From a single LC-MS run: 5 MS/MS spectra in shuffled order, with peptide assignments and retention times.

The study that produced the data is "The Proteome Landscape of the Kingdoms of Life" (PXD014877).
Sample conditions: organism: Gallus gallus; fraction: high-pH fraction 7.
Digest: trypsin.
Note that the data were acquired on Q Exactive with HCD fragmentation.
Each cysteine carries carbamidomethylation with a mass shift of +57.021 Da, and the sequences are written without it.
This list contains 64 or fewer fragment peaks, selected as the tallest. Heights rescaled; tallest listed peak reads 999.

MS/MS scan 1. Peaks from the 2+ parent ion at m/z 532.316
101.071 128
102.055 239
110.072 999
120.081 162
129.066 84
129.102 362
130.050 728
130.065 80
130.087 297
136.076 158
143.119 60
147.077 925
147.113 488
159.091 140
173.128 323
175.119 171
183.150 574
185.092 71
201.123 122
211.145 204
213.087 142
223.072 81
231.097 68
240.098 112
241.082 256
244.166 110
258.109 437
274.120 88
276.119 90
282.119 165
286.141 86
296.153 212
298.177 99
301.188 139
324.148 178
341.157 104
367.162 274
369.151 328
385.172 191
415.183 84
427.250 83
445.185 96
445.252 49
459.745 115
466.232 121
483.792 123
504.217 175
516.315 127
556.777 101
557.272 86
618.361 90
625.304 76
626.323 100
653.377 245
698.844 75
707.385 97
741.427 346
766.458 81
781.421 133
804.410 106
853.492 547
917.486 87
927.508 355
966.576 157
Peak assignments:
147.113 → y1 +K
516.315 → y5
653.377 → y6 +H
766.458 → y7 +I
853.492 → y8 +S
427.250 → y8++
966.576 → y9 +L
483.792 → y9++
211.145 → b2 +PL
298.177 → b3 +S
129.102 → y1-H2O
130.087 → y1-NH3
183.150 → a2
101.071 → Q immonium
110.072 → H immonium
Hits:
1. PLSIHAQGIK 99%
RT (min): 65.9

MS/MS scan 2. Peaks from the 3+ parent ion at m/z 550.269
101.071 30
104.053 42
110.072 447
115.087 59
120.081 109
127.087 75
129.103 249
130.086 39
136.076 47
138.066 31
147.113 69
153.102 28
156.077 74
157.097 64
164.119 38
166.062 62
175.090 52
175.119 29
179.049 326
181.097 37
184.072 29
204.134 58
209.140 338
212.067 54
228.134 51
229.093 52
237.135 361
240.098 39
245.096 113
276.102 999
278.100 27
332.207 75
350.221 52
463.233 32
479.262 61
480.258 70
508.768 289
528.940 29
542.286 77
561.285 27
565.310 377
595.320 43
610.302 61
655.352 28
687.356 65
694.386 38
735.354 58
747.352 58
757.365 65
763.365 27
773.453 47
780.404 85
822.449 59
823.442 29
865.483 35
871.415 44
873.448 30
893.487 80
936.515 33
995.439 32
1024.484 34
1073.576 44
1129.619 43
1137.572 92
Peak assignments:
179.049 → y1 +C
276.102 → y2 +P
237.135 → b2 +HV
350.221 → b3 +I
595.320 → b6 +STG
694.386 → b7 +V
822.449 → b8 +Q
480.258 → b9++ +H
508.768 → b10++ +G
1129.619 → b11 +I
565.310 → b11++
687.356 → b13++ +PM[Oxidation]
332.207 → b3-H2O
209.140 → a2
528.940 → precursor-CH4SO+++
129.103 → int. GV-CO
157.097 → int. GV
228.134 → int. VQ
245.096 → int. PM[Oxidation]
101.071 → Q immonium
104.053 → M immonium
110.072 → H immonium
Hits:
1. HVISTGVQHGIPM[Oxidation]PC 99%
RT (min): 79.5

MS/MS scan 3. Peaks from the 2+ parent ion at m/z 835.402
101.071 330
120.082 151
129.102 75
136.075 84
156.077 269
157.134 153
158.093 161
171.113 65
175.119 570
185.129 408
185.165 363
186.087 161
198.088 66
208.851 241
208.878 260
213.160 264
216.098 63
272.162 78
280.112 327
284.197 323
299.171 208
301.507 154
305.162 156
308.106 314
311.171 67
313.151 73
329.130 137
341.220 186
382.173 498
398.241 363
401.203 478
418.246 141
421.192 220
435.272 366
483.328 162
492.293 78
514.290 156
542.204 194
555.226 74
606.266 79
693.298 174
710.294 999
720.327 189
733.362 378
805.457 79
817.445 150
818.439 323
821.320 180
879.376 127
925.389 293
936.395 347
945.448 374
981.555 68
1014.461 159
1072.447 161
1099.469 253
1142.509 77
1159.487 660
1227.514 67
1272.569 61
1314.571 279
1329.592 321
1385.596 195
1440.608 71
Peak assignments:
156.077 → y1 +H
382.173 → y3 +PE
542.204 → y4 +C
710.294 → y6 +PA
925.389 → y8 +SQ
1072.447 → y9 +F
1159.487 → y10 +S
1272.569 → y11 +I
1329.592 → y12 +G
213.160 → b2 +LV
341.220 → b3 +Q
398.241 → b4 +G
821.320 → y7-NH3
720.327 → y13-H2O++
185.165 → a2
299.171 → int. QGI
313.151 → int. SQP
329.130 → int. PAC
555.226 → int. PACPE
101.071 → Q immonium
120.082 → F immonium
Hits:
1. LVQGISFSQPACPEH 99%
RT (min): 107.1

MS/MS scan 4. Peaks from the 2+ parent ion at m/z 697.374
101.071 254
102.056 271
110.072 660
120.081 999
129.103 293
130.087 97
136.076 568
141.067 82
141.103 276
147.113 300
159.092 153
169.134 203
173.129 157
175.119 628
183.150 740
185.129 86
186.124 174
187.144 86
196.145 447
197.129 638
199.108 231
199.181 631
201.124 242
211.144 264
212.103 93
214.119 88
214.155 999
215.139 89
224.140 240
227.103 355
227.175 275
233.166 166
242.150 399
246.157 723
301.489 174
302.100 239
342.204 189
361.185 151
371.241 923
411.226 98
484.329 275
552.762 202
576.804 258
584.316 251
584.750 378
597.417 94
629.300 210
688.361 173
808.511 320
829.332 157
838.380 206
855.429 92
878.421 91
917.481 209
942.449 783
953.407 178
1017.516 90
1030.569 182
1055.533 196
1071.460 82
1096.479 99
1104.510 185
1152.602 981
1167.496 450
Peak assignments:
147.113 → y1 +K
411.226 → y3 +TY
855.429 → y7
942.449 → y8 +S
1055.533 → y9 +I
1152.602 → y10 +P
576.804 → y10++
242.150 → b2 +QL
129.103 → y1-H2O
130.087 → y1-NH3
224.140 → b2-H2O
101.071 → a1
214.155 → a2
688.361 → precursor-H2O++
629.300 → int. PISEAM
102.056 → E immonium
136.076 → Y immonium
Hits:
1. QLPISEAMLTYK 99%
RT (min): 140.3

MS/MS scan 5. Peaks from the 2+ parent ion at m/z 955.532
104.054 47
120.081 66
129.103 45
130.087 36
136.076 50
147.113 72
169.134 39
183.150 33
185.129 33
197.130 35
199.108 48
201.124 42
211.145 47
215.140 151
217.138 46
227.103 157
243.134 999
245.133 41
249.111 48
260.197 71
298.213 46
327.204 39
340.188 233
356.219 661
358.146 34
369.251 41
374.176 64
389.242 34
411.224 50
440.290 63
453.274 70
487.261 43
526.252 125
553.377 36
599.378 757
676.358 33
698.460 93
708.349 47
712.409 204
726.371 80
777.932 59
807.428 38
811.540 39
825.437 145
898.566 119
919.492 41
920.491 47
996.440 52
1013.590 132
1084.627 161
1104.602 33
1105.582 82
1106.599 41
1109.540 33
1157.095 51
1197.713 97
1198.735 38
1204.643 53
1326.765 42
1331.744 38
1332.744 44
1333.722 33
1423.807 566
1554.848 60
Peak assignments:
147.113 → y1 +K
260.197 → y2 +I
389.242 → y3 +E
599.378 → y5 +PL
898.566 → y8 +SLV
1013.590 → y9 +D
1084.627 → y10 +A
1197.713 → y11 +L
1326.765 → y12 +E
1423.807 → y13 +P
712.409 → y13++
1554.848 → y14 +M
777.932 → y14++
243.134 → b2 +IE
356.219 → b3 +I
487.261 → b4 +M
129.103 → y1-H2O
130.087 → y1-NH3
215.140 → a2
169.134 → int. VP-CO
183.150 → int. PL-CO
185.129 → int. LA
197.130 → int. VP
199.108 → int. PE-CO
201.124 → int. SL
211.145 → int. PL
217.138 → int. IM-CO
227.103 → int. PE
245.133 → int. IM
340.188 → int. PEL
358.146 → int. MPE
374.176 → int. EIM
411.224 → int. PELA
453.274 → int. PLEI
526.252 → int. PELAD
104.054 → M immonium
Hits:
1. IEIMPELADSLVPLEIK 99%
RT (min): 175.0